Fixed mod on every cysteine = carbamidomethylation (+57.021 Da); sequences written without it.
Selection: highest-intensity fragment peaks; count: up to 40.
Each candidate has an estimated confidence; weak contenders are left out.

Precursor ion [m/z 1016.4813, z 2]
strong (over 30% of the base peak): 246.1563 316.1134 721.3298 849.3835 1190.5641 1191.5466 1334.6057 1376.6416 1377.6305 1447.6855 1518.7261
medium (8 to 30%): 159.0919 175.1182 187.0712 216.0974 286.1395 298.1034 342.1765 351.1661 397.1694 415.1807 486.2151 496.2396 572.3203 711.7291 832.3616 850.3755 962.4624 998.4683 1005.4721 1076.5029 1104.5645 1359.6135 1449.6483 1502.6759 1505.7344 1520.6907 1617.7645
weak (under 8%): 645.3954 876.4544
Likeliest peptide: EGEVVAAWNNLQSLCDAR (99%)
Chemical formula: C85H134N26O30S | Error: +0.0 ppm | Matched intensity: 66% | Neutral mass: 2030.948 Da
Assigned peaks:
Imm-W: 159.0919
y1: 175.1182
b2: 187.0712
int QS: 216.0974
y2: 246.1563
int GEV: 286.1395
b3-H2O: 298.1034
b3: 316.1134
int NNL: 342.1765
b4-H2O: 397.1694
b4: 415.1807
b5-H2O: 496.2396
y6: 721.3298
y7-NH3: 832.3616
y7: 849.3835
y8: 962.4624
y9: 1076.5029
y10: 1190.5641
y11-NH3: 1359.6135
y11: 1376.6416
y12: 1447.6855
y13: 1518.7261
y14: 1617.7645

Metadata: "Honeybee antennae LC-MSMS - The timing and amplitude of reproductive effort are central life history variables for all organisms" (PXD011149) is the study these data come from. Organism(s): Apis mellifera. The study asks why honey bees selected for royal jelly production raise far more queens, focusing on sensory differences in nurse bees. Antennal proteomes of nurse bees from unselected Italian bees and royal jelly bees (3 colonies each) were compared by label-free quantification. The digesting enzyme was trypsin. MS/MS acquired on Q Exactive.